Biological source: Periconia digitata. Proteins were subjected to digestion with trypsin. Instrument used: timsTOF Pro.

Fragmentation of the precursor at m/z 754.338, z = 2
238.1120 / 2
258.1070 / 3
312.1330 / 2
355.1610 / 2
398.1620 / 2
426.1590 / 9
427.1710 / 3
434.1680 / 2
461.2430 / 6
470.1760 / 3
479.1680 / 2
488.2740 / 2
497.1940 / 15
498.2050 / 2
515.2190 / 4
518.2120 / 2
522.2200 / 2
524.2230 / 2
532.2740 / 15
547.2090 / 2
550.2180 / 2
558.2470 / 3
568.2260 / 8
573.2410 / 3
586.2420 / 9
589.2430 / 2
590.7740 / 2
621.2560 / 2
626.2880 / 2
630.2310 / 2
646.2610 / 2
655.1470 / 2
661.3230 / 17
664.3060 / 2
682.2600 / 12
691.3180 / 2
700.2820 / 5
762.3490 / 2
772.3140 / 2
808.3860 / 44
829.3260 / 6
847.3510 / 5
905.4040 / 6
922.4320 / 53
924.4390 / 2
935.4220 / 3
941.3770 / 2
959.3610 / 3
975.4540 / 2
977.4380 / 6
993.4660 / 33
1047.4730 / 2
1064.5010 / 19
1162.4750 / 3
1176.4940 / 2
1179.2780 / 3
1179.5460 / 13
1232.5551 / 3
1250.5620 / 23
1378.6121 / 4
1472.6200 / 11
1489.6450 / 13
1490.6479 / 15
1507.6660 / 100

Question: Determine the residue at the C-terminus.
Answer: R, that is, arginine.

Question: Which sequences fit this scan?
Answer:
- EQADAANFEASQAR (99%)

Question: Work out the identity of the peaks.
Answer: 1507.6660 [precursor], 922.4320 [y8], 808.3860 [y7], 993.4660 [y9], 1250.5620 [y12], 1064.5010 [y10], 661.3230 [y6], 532.2740 [y5], 497.1940 [b5-H2O], 1179.5460 [y11], 586.2420 [b6], 426.1590 [b4-H2O], 568.2260 [b6-H2O], 461.2430 [y4], 905.4040 [y8-NH3], 700.2820 [b7], 847.3510 [b8], 1378.6121 [y13], 959.3610 [b9-NH3], 1232.5551 [y12-H2O], 558.2470 [a6], 258.1070 [b2], 975.4540 [y9-H2O], 1047.4730 [y10-NH3]